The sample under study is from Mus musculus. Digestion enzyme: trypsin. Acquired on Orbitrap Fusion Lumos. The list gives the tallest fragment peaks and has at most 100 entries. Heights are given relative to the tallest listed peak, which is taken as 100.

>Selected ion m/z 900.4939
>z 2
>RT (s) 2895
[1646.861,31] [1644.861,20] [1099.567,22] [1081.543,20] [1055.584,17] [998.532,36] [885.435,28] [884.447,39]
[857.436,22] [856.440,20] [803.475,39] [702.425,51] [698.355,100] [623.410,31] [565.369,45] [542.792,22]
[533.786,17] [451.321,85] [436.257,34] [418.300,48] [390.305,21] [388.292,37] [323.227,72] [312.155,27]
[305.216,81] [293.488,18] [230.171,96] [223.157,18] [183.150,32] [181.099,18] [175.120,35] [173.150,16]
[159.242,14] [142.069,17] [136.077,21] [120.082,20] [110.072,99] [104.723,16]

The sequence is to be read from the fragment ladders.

The precursor is at m/z 900.4939, its charge is 2+, and its neutral mass is 1798.973 Da.

y ions: C-terminus first, starting mass water plus a proton (19.018):
y1 451.321: +432.303 = K(+304.21)
y2 565.369: +114.048 = N
y3 702.425: +137.056 = H
y4 803.475: +101.050 = T
From the final y ion to the whole peptide (MH+): 996.51 = a gap, not read here

b ions, from the N-terminus, starting at a proton (1.007):
b1 436.257: +435.250 = M with the terminal +304.21
b3 698.355: +262.098 = possibly D + F, or M + M
b4 884.447: +186.092 = W

Across the two ladders, b 884.447 to the complement of y 803.475: 113.07 = L/I

Combined: [TMTpro]-M<262.098>WLTHNK[TMTpro]. These steps give only the mass of each gap. Each L may be isoleucine.

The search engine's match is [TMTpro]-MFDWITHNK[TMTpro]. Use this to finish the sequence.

262.098 Da is FD, whose residues add up to 262.095.
The peptide's calculated mass is 1798.969 Da.

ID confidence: high
What each peak is: 110.072 -> immonium H; 120.082 -> immonium F; 305.216 -> whole tag; 436.257 -> b1; 451.321 -> y1; 565.369 -> y2; 698.355 -> b3; 702.425 -> y3; 803.475 -> y4; 856.440 -> a4; 884.447 -> b4